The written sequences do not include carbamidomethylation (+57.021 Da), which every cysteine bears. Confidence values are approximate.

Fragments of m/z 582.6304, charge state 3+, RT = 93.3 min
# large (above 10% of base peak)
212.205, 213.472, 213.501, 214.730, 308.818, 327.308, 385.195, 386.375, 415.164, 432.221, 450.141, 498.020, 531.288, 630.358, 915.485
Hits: {"VVDSMDALDK[+42.0106]VVQER": "90%"}
Monoisotopic mass: 1744.8666 Da
Error: +1.6 ppm
Explained intensity: 40%
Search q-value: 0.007
Source protein: Large ribosomal subunit protein uL29m (MRPL47, Q9HD33)
Location: 135-149
Measured neutral mass: 1744.869 Da
Residues the ladder does not order: V1-L8, D9-K10, Q13-R15
Matched peaks: 432.221: y(3), 531.288: y(4), 630.358: y(5), 915.485: y(7)

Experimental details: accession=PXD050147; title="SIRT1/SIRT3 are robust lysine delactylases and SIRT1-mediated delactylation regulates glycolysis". Source species: Homo sapiens. Sample details: strain: HepG2; material: cells; health: hepatoblastoma; genotype: wild type; extract: lysine acetylation peptide enrichment (pan anti-Kac). For digestion, trypsin was used. The spectra come from Q Exactive HF, and fragmentation was by HCD.